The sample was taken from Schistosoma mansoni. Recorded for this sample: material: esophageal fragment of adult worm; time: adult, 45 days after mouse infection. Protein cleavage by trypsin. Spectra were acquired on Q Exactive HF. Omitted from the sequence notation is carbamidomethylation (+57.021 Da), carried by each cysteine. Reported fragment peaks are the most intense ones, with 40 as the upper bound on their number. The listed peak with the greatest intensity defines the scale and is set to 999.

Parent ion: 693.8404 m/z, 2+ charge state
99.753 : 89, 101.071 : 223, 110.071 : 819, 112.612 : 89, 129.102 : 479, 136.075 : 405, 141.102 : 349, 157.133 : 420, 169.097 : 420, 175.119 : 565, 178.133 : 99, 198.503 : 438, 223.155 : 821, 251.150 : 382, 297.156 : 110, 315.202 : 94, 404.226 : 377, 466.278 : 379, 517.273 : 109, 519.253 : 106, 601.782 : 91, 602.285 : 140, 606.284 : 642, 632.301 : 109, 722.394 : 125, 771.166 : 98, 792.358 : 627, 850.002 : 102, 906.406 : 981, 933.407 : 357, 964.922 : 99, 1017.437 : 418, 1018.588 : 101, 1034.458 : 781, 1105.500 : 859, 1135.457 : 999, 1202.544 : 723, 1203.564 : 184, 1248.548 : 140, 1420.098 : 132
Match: AIPAQNWSDTQR
Estimated probability: 99%
Calculated monoisotopic mass: 1385.6688 Da
Precursor error: -1.8 ppm
Intensity explained: 53%
Precursor neutral mass: 1385.666 Da
Stretches of unproven order: A1-I2, T10-Q11
Explained peaks:
m/z 175.119: y1
m/z 404.226: y3
m/z 519.253: y4
m/z 606.284: y5
m/z 792.358: y6
m/z 906.406: y7
m/z 1034.458: y8
m/z 1105.500: y9
m/z 1202.544: y10
m/z 601.782: y10++
m/z 1017.437: y8-NH3
m/z 157.133: a2
m/z 141.102: int. PA-CO
m/z 169.097: int. PA
m/z 297.156: int. PAQ
m/z 101.071: imm(Q)
Another precursor seems to contribute: HISDWDDEVNR/2 at m/z 693.31, with b2 251.150, y4 517.273, y5 632.301, y7 933.407, y9 1135.457, y10 1248.548